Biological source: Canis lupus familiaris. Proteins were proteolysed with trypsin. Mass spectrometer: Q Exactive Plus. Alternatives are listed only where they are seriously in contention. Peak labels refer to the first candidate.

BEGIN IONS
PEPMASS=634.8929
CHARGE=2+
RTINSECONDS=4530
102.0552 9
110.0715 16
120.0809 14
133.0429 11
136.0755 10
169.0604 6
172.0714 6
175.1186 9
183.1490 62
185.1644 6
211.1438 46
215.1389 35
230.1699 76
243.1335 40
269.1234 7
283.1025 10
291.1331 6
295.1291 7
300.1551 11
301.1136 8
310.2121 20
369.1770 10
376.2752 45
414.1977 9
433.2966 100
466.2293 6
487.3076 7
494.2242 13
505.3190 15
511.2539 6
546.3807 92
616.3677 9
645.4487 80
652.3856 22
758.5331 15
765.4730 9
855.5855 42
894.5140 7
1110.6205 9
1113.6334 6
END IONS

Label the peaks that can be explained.
- 376.2752: y1
- 433.2966: y2
- 546.3807: y3
- 645.4487: y4
- 758.5331: y5
- 855.5855: y6
- 243.1335: b2
- 300.1551: b3
- 414.1977: b4
- 511.2539: b5
- 505.3190: y8-NH3 2+
- 494.2242: b5-NH3
- 215.1389: a2
- 172.0714: GN internal
- 183.1490: PI-CO internal
- 211.1438: PI internal
- 269.1234: GNP internal
- 283.1025: EGN-H2O internal
- 301.1136: EGN internal
- 310.2121: PIV internal
- 102.0552: imm(E)
- 230.1699: tag ion

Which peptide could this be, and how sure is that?
1. LEGNPIVLGK[TMT6plex] (0.99)

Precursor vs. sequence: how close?
By calculation the m/z is 634.8924, which means an error of +0.8 ppm.

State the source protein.
Mimecan (OGN, A0A8P0S8G7), residues 335 to 344; number of other genes with the same peptide: 1.

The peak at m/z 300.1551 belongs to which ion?
The ion at m/z 300.1551 is b3, corresponding to the first 3 residues (LEG), charge 1+.